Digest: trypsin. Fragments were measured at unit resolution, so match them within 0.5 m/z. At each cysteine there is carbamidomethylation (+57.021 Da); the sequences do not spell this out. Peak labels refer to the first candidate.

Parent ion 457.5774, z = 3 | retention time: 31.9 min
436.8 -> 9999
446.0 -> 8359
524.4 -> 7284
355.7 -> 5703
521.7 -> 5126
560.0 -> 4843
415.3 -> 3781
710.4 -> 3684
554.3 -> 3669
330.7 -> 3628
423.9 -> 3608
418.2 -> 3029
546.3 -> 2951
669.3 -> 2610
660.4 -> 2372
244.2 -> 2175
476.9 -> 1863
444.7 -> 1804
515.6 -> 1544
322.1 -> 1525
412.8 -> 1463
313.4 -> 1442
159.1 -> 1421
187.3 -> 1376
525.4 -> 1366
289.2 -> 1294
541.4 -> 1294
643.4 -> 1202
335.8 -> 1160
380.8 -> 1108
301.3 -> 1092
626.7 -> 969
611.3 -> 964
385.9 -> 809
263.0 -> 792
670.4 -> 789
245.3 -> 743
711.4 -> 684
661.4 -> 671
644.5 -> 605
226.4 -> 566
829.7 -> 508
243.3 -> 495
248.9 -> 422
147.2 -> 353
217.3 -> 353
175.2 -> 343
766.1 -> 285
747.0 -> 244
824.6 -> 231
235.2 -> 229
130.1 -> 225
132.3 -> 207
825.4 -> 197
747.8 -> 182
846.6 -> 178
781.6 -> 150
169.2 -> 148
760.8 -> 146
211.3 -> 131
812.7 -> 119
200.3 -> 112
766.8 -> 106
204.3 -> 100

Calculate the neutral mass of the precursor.
That works out to 1369.710 Da: (m/z − 1.00728) × 3.

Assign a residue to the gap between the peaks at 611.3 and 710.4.
The gap is 99.1, which matches valine (V), residue mass 99.1.

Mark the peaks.
147.2 = y(1); 380.8 = y(7)(2+); 444.7 = y(9)(2+); 554.3 = b(6); 611.3 = b(7); 710.4 = b(8); 355.7 = b(8)(2+); 130.1 = y(1)-17; 217.3 = y(2)-17; 643.4 = y(6)-18; 159.1 = W immonium; 711.4 = b(8) 13C

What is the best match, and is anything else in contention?
(pyro)-QGGWAAGVALRSSK
Match probability: 85%

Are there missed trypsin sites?
The peptide has 1, after R11.

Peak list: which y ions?
y1, y7 and y9.